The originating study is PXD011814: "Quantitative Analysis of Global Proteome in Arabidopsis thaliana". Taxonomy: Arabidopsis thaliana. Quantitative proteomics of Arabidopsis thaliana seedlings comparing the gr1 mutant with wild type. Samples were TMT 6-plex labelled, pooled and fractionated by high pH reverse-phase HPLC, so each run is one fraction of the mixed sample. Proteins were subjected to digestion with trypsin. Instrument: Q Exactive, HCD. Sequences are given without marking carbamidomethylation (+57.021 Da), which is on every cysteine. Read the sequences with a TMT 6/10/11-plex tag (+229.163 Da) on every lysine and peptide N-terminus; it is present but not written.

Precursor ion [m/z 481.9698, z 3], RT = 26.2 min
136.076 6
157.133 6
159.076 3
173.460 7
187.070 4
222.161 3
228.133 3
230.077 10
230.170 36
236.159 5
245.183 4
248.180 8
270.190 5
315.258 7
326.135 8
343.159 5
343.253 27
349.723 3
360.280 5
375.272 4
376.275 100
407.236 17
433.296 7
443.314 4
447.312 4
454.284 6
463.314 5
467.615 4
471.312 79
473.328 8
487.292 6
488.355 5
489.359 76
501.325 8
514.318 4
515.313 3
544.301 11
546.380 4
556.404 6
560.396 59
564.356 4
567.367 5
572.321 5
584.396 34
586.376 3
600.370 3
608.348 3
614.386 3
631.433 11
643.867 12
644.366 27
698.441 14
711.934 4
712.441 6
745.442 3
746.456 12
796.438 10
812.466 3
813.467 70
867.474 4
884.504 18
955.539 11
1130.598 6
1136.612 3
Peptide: LQLNDAALK
Estimated confidence: almost certain, 99%
Calculated monoisotopic mass: 1442.8863 Da | Cleavages seen: 8 of 8 | Measured neutral mass: 1442.888 Da
Peak identities:
136.076 6 n/a
157.133 6 n/a
159.076 3 internal DA-CO
173.460 7 n/a
187.070 4 internal DA
222.161 3 n/a
228.133 3 internal LN
230.077 10 internal ND
230.170 36 whole tag
236.159 5 n/a
245.183 4 y2²⁺
248.180 8 n/a
270.190 5 n/a
315.258 7 a1
326.135 8 n/a
343.159 5 internal LND
343.253 27 b1
349.723 3 n/a
360.280 5 n/a
375.272 4 n/a
376.275 100 y1
407.236 17 n/a
433.296 7 n/a
443.314 4 a2
447.312 4 n/a
454.284 6 b2-NH3
463.314 5 n/a
467.615 4 n/a
471.312 79 b2
473.328 8 n/a
487.292 6 y7²⁺
488.355 5 n/a
489.359 76 y2
501.325 8 n/a
514.318 4 n/a
515.313 3 n/a
544.301 11 n/a
546.380 4 n/a
556.404 6 a3
560.396 59 y3
564.356 4 n/a
567.367 5 b3-NH3
572.321 5 n/a
584.396 34 b3
586.376 3 n/a
600.370 3 n/a
608.348 3 n/a
614.386 3 n/a
631.433 11 y4
643.867 12 n/a
644.366 27 n/a
698.441 14 b4
711.934 4 n/a
712.441 6 n/a
745.442 3 n/a
746.456 12 y5
796.438 10 b5-NH3
812.466 3 n/a
813.467 70 b5
867.474 4 b6-NH3
884.504 18 b6
955.539 11 b7
1130.598 6 n/a
1136.612 3 n/a